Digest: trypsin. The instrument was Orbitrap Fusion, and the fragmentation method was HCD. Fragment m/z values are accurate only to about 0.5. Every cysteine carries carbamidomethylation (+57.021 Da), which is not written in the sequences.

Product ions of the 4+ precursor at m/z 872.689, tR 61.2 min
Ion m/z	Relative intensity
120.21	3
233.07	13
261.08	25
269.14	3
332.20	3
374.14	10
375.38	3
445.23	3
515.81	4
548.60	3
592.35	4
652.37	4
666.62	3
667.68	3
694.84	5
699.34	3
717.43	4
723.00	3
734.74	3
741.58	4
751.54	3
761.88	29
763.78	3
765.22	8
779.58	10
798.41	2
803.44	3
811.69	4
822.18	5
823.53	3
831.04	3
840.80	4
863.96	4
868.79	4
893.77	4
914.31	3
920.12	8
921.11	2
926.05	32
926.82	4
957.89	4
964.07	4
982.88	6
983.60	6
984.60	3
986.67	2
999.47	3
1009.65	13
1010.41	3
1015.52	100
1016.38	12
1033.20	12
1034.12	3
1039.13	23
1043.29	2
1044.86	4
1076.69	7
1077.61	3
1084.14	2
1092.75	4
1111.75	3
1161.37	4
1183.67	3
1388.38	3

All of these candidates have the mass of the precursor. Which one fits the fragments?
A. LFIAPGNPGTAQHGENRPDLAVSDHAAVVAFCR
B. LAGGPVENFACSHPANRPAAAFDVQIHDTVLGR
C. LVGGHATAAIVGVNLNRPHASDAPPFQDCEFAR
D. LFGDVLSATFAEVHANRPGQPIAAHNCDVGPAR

A
For the b and y ions, the match counts are 23 for A, 5 for B, 8 for C and 10 for D.

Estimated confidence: confident, 99%
Matched peaks: 233.07 = a(2) | 261.08 = b(2) | 374.14 = b(3) | 445.23 = b(4) | 515.81 = y(9)^2 | 652.37 = y(5) | 926.05 = y(26)^3 | 999.47 = y(18)^2 | 1009.65 = y(29)-NH3^3 or y(29)-H2O^3 | 1015.52 = y(29)^3 | 1033.20 = y(30)-NH3^3 or y(30)-H2O^3 | 1039.13 = y(30)^3